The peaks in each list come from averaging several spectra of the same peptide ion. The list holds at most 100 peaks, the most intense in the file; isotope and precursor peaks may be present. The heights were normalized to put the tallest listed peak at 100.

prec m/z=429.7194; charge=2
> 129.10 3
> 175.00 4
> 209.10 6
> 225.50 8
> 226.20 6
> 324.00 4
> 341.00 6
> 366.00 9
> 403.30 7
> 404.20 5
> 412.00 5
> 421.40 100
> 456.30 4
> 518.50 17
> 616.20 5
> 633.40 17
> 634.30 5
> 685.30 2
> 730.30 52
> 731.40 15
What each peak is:
175.00  y1
403.30  y3
518.50  y4
633.40  y5
730.30  y6
366.00  y6++
226.20  b2
456.30  b4
616.20  y5-NH3
209.10  b2-NH3
634.30  y5 isotope
731.40  y6 isotope
Candidates, best first:
#1 KPDDVER (near certain, 99%)
Modified residues: none; Matched intensity: 52%; Source protein: Uncharacterized oxidoreductase YbbO (ybbO, P0AFP4); Order taken from the database: V5-E6

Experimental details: The material is from Escherichia coli. How were the ions fragmented? By CID. Expect fragment mass errors of up to 0.5 m/z.